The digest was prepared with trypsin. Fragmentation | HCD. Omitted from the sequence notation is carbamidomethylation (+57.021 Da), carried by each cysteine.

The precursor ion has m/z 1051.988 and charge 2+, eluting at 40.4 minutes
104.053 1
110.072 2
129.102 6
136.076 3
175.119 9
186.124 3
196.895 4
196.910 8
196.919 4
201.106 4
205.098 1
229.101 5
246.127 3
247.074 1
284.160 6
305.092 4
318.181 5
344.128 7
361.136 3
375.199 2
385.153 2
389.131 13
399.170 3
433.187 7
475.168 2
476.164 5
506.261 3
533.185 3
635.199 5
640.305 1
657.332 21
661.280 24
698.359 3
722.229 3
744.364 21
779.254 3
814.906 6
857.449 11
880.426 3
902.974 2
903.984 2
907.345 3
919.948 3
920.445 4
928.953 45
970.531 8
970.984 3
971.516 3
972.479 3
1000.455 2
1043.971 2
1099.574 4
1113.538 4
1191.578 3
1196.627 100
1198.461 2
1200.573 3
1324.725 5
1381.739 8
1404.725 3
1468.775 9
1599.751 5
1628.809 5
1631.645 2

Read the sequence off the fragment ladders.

The 2+ precursor at m/z 1051.988 corresponds to a neutral mass of 2101.961 Da.

For the y series, read from the C-terminus and start from water plus a proton (19.018):
y1 175.119: +156.101 = R
y3 375.199: +200.080 = a gap that fits A + E (order open)
y? 657.332: +282.133 = unidentified residues
y? 744.364: +87.032 = S
y? 857.449: +113.085 = L/I
y? 970.531: +113.082 = L/I
y? 1099.574: +129.043 = E
y? 1196.627: +97.053 = P
y? 1324.725: +128.098 = K
y? 1381.739: +57.014 = G
y? 1468.775: +87.036 = S
y? 1628.809: +160.034 = C(+57.02)
Subtracting the last y ion from MH+: 474.16 = unidentified residues

Beginning at a proton (1.007), read the b ions from the N-terminus:
b2 247.074: +246.067 = a gap that fits D + M (order open)
b3 344.128: +97.054 = P
b4 475.168: +131.040 = M
b5 635.199: +160.031 = C(+57.02)
b6 722.229: +87.030 = S
b7 779.254: +57.025 = G
b8 907.345: +128.091 = K

From these steps alone: (246.067 Da)PMCSGKPELLS(282.133 Da)(200.080 Da)R. Mass does not tell L from I, so L stands for either.

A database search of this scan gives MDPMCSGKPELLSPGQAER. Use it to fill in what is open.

MD accounts for the 246.067 gap (calc. 246.067).
PGQ accounts for the 282.133 gap (calc. 282.133).
AE accounts for the 200.080 gap (calc. 200.080).
Its calculated mass is 2101.959 Da, and the precursor gives 2101.961.

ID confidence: 99%
Explained peaks:
- imm. M, 104.053
- y1, 175.119
- internal-GK, 186.124
- internal-PM-CO, 201.106
- internal-PM, 229.101
- b2, 247.074
- internal-CSG, 305.092
- b3, 344.128
- y3, 375.199
- internal-PMC, 389.131
- internal-CSGK, 433.187
- b4, 475.168
- internal-PMCS, 476.164
- internal-PMCSG, 533.185
- b5, 635.199
- y6-NH3, 640.305
- y6, 657.332
- internal-PMCSGK, 661.280
- b6, 722.229
- y7, 744.364
- b7, 779.254
- y15++, 814.906
- y8, 857.449
- y16++, 880.426
- b8, 907.345
- y17-H2O++, 919.948
- y17-NH3++, 920.445
- y17++, 928.953
- y9, 970.531
- y10, 1099.574
- y11, 1196.627
- y12, 1324.725
- y13, 1381.739
- y14, 1468.775
- y15, 1628.809